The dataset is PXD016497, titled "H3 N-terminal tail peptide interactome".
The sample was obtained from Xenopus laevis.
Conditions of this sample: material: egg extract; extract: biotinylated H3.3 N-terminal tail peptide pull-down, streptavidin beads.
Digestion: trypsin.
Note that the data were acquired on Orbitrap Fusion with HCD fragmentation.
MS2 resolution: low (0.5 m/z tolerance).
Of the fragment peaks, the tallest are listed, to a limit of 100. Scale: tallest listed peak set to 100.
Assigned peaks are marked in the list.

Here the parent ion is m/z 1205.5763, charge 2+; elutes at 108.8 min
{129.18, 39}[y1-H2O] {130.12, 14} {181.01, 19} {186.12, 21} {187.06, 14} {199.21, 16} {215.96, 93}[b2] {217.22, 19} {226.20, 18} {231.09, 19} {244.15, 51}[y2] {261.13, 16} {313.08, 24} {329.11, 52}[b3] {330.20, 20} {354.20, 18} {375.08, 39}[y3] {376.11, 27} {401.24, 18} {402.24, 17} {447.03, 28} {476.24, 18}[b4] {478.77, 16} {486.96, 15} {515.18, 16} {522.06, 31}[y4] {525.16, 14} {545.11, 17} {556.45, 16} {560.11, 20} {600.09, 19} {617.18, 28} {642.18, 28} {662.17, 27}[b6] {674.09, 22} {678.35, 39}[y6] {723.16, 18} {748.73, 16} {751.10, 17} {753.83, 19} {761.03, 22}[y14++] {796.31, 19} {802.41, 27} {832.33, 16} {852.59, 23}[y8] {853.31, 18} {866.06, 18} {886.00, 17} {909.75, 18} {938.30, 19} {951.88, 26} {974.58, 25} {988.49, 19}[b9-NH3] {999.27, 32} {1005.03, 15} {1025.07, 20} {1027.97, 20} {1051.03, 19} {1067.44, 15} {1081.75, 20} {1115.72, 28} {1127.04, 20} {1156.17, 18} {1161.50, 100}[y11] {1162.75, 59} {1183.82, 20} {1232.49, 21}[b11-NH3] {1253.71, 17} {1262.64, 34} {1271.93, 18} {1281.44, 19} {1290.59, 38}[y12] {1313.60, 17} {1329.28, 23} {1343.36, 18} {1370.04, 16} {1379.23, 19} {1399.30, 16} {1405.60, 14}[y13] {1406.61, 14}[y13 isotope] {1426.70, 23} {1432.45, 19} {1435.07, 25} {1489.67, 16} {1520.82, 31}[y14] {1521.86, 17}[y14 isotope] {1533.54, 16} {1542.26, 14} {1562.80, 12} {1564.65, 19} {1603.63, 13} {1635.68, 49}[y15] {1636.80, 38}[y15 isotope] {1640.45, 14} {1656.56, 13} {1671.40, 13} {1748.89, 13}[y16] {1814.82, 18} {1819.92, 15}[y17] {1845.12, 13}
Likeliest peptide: SQLFDALDDDEPVLSSGVFMPK, 0.99
PTMs: none; Calculated mass: 2409.1410 Da; Mass error: -1.2 ppm; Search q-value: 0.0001; Neutral mass: 2409.138 Da